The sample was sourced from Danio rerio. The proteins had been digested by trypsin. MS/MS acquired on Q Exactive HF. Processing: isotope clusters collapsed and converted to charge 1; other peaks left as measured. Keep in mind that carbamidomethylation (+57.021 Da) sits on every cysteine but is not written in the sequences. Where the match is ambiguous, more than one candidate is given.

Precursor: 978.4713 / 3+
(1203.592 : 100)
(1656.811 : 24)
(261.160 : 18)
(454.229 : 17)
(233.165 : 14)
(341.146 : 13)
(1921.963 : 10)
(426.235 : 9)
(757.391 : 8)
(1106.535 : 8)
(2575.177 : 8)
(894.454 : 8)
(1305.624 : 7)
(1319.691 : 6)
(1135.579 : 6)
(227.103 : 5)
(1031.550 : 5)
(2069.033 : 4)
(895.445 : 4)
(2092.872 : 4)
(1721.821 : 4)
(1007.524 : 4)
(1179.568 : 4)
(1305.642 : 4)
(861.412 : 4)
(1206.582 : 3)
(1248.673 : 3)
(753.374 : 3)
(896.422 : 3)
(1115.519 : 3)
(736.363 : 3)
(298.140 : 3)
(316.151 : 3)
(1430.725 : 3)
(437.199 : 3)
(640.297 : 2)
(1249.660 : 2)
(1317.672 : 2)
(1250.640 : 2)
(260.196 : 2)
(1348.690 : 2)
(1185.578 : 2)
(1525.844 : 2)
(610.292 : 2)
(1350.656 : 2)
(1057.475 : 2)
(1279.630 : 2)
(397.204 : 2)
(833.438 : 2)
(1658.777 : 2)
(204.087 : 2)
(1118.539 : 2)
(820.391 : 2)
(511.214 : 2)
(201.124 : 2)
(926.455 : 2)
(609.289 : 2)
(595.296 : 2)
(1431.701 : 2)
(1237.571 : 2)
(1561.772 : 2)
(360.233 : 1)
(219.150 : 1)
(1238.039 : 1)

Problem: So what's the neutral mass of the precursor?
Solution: Using (m/z − 1.00728) × 3, the mass is 2932.392 Da.

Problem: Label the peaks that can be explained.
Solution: y2 (260.20) | y7 (757.39) | y8 (894.45) | y9 (1007.52) | y10 (1135.58) | y11 (1248.67) | y12 (1319.69) | y15 (1721.82) | y15²⁺ (861.41) | y17 (1921.96) | y18 (2069.03) | y20²⁺ (1179.57) | b2 (261.16) | b3 (360.23) | y13-NH3 (1430.73) | y19-NH3²⁺ (1106.54) | a2 (233.17) | internal-VTD-H2O (298.14) | internal-VTD (316.15)

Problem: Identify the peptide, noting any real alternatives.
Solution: LFVTDECFSICNQALQIHGGYGYLK, 99%

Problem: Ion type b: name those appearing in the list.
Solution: b2 and b3.